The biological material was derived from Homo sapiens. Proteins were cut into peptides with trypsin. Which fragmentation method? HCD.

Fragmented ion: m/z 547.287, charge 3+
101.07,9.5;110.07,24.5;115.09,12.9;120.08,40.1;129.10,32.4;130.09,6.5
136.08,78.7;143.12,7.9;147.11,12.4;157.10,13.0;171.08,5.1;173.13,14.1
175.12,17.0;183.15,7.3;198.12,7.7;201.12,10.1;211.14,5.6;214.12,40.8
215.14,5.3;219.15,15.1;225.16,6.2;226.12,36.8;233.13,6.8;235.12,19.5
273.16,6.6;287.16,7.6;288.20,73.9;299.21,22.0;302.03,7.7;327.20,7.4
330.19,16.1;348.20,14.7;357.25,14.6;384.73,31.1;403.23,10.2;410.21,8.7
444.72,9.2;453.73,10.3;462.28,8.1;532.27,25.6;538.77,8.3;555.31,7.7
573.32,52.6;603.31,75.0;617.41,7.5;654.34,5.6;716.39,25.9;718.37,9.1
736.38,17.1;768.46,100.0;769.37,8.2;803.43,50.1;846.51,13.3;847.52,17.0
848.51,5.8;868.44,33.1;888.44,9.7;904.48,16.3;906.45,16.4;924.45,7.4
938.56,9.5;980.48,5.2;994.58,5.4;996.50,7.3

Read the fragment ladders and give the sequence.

From precursor m/z 547.287 and charge 3+, the neutral mass comes to 1638.839 Da.

y ions, from the C-terminus, starting at water plus a proton (19.018):
y1 175.12: +156.10 = R
y2 288.20: +113.08 = L/I
y3 403.23: +115.03 = D
y4 532.27: +129.04 = E
y5 603.31: +71.04 = A
y6 716.39: +113.08 = L/I
y7 803.43: +87.04 = S
y8 904.48: +101.05 = T
From the last y ion to the intact peptide (MH+): 735.37 = a gap (residues unknown)

b series from the N-terminal end, starting value H+ (1.007):
b2 235.12: +234.11 = tentatively A + Y, or F + S, or H + P, order unknown
b3 348.20: +113.08 = L/I
b5 573.32: +225.12 = tentatively P + Q, order unknown
b6 736.38: +163.06 = Y
b8 924.45: +188.07 = tentatively G + M, or S + T, order unknown

So far the sequence reads {234.11}L{225.12}YTSLAEDLR, with masses in place of the unread parts. L stands for leucine or isoleucine, which have the same mass.

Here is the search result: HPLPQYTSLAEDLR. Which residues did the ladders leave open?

- HP: calculated 234.112, observed 234.11
- PQ: calculated 225.111, observed 225.12
Peptide mass: 1638.837 Da (calculated).

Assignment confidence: 0.99
Explained peaks: 101.07: Imm-Q, 110.07: Imm-H, 136.08: Imm-Y, 173.13: internal SL-CO, 175.12: y1, 183.15: internal PL-CO, 198.12: internal PQ-CO, 201.12: internal SL, 211.14: internal PL, 226.12: internal PQ, 235.12: b2, 287.16: b5^2, 288.20: y2, 330.19: b3-H2O, 348.20: b3, 403.23: y3, 410.21: b7-H2O^2, 453.73: b8-H2O^2, 532.27: y4, 555.31: b5-H2O, 573.32: b5, 603.31: y5, 716.39: y6, 718.37: b6-H2O, 736.38: b6, 803.43: y7, 904.48: y8, 906.45: b8-H2O, 924.45: b8